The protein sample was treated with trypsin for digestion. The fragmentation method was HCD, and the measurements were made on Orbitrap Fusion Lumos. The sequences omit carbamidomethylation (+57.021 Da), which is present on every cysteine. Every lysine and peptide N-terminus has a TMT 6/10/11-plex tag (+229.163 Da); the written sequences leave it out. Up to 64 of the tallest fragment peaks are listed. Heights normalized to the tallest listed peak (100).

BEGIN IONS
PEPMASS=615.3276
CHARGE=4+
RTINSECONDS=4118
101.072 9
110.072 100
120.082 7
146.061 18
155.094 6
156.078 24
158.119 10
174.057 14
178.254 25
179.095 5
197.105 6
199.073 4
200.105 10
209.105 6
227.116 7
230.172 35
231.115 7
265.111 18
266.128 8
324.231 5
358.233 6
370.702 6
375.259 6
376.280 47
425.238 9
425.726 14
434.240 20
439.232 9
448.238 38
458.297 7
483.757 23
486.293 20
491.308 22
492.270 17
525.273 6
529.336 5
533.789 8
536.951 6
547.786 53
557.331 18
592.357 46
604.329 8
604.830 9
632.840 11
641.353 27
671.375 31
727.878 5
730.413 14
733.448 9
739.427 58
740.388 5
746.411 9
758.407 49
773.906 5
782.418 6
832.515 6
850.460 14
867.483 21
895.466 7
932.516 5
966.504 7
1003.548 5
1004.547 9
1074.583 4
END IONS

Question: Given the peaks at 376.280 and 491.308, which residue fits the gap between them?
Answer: The gap is 115.028, which matches aspartate (D), residue mass 115.027.

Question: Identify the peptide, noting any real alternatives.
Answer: AGQANSHAQIGW(kyn)HQFTDK (prob. 90%)

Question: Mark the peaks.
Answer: Imm-Q (101.072), Imm-H (110.072), Imm-F (120.082), internal QA (200.105), internal HA (209.105), cleaved tag (230.172), internal HQ (266.128), b2 (358.233), y1 (376.280), y5-H2O^2 (425.238), b7-H2O^2 (439.232), b7^2 (448.238), a3 (458.297), b8^2 (483.757), b3 (486.293), y2 (491.308), a4 (529.336), b9^2 (547.786), b4 (557.331), y3 (592.357), b10^2 (604.329), b10^2 iso1 (604.830), b11^2 (632.840), b5 (671.375), b12^2 (727.878), a6 (730.413), y4 (739.427), b6 (758.407), y11-NH3^2 (773.906), y11^2 (782.418), y5-NH3 (850.460), y5 (867.483), b7 (895.466), b8 (966.504), y6 (1004.547)

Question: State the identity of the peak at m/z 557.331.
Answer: Identity of m/z 557.331: b4 - the first 4 residues (AGQA), charge 1+.

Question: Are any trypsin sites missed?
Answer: Count: 0.